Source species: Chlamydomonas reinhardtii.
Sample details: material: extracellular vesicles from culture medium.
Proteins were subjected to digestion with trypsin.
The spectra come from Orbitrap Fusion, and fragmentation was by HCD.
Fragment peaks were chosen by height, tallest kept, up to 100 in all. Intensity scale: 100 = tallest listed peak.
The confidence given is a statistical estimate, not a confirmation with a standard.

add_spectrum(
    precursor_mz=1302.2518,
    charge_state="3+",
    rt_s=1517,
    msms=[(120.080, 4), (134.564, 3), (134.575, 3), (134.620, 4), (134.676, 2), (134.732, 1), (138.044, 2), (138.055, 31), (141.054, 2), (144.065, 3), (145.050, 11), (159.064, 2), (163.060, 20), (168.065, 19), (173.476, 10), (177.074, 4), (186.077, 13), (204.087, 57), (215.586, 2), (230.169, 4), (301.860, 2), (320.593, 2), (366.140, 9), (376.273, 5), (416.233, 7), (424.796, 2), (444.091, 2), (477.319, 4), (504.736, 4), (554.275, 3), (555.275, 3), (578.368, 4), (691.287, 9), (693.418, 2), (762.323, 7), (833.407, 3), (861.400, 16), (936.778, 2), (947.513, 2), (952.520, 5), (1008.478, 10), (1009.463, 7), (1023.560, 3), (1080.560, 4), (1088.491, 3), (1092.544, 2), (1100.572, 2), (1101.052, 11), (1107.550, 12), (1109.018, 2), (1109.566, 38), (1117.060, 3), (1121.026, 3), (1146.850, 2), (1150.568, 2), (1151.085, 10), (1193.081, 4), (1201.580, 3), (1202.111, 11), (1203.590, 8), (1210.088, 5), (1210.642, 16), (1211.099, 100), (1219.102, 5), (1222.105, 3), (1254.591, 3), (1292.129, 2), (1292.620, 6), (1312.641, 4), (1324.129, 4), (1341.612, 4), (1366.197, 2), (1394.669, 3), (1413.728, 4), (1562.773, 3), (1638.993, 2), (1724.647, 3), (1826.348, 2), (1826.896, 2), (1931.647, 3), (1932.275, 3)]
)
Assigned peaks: y1+ +K[+229.1629] at 376.273, y2+ +T at 477.319, y3+ +T at 578.368, y10+ at 1210.642, b2+ +[+229.1629]-AD at 416.233, b4+ +C[+57.0215]D at 691.287, b5+ +A at 762.323, b6+ +V at 861.400, b7+ +F at 1008.478, b8+ +V at 1107.550, b9+ +F at 1254.591, b10+ +S at 1341.612, y8-NH3+ at 947.513, HexNAc fragment at 138.055, HexNAc fragment at 144.065, HexNAc-2H2O at 168.065, HexNAc-H2O at 186.077, HexNAc at 204.087, HexHexNAc at 366.140, Y0++ at 1109.566, Y1++ at 1211.099, Y2++ at 1312.641, imm. F at 120.080, tag ion at 230.169
Best match: [+229.1629]-ADC[+57.0215]DAVFVFSGAGNTTK[+229.1629], glycosylated (about 1687 Da of glycan, composition uncertain)
P(correct): 90%
Next best: nothing close
Neutral mass: 3903.734 Da